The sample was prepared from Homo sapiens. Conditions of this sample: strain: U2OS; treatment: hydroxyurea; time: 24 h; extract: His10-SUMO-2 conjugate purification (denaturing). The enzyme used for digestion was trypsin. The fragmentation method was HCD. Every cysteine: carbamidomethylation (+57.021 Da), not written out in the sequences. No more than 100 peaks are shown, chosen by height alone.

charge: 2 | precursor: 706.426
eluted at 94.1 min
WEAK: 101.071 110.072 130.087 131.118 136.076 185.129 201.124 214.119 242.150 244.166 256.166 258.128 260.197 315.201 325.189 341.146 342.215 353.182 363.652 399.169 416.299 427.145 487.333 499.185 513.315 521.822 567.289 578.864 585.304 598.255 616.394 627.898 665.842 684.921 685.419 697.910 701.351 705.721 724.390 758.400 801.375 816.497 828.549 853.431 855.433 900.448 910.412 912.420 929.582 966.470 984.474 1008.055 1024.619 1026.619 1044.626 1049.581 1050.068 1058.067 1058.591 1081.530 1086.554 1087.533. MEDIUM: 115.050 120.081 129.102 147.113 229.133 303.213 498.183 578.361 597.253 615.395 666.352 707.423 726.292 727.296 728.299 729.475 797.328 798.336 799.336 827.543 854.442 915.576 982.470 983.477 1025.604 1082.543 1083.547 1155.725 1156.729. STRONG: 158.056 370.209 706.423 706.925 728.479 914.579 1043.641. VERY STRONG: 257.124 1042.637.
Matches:
1) [+43.0058]-NVIQSVLQAIRK (very high)
Modifications: carbamylation on the N-terminus
Calculated mass: 1410.8307 Da
Backbone bonds with an ion: 11 of 11
From protein: Cytoplasmic FMR1-interacting protein 1 (CYFIP1, Q7L576)
Taxon: Homo sapiens
Assignments: y_1 (147.113); y_2 (303.213); y_3 (416.299); y_4 (487.333); y_5 (615.395); y_6 (728.479); y_7 (827.543); y_8 (914.579); y_9 (1042.637); y_9^2 (521.822); y_10 (1155.725); y_10^2 (578.361); y_11^2 (627.898); b_1 (158.056); b_2 (257.124); b_3 (370.209); b_5 (585.304); y_1-H2O (129.102); y_1-NH3 (130.087); y_9-H2O (1024.619); y_9-NH3 (1025.604); y_9-NH3^2 (513.315); b_3-NH3 (353.182); b_5-H2O (567.289); b_6-H2O (666.352); a_2 (229.133); a_3 (342.215); parent-NH3^2 (697.910); parent^2 (706.423); internal AI (185.129); internal IQ (242.150); imm(Q) (101.071); b_2 iso1 (258.128); y_10^2 iso1 (578.864); y_5 iso1 (616.394); parent^2 iso1 (706.925); parent^2 iso2 (707.423); y_7 iso1 (828.549); y_8 iso1 (915.576); y_9 iso1 (1043.641); y_10 iso1 (1156.729)